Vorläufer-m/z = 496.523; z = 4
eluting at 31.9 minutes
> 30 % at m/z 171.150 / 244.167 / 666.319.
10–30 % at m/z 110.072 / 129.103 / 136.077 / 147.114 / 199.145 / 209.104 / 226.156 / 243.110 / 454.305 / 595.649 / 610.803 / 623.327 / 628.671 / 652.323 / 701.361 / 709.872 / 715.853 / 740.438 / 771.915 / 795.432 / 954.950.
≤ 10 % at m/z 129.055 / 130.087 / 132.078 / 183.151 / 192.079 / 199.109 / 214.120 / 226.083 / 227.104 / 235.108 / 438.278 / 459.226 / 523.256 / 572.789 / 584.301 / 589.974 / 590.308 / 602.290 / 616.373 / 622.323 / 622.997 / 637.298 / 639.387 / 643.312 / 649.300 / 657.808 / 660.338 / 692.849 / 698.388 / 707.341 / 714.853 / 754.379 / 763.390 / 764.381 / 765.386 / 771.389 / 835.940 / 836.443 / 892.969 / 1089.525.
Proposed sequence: VVNQFARHYQTGQPLPK
Estimated confidence: firm, 99%
Not ruled out: none close
PTMs: none; Share of listed intensity explained: 56%; Species: Homo sapiens; Measured neutral mass: 1982.063 Da; Residues the ladder does not order: A6-Q10, P14-L15
Assignments:
110.072	immonium H
129.103	y1-H2O
130.087	y1-NH3
136.077	immonium Y
147.114	y1
171.150	a2
199.145	b2
214.120	int. VN
226.156	y2-H2O
243.110	int. NQ
244.167	y2
454.305	y4
595.649	y15+++
622.323	b10++
628.671	y16+++
639.387	y6
692.849	b12-NH3++
698.388	y12++
701.361	b12++
740.438	y7
765.386	b13++
771.915	y13++
835.940	y14++
836.443	y14++ iso1
892.969	y15++

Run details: The sample analysed here came from Homo sapiens. Protease used: trypsin. The experiment used HCD for fragmentation.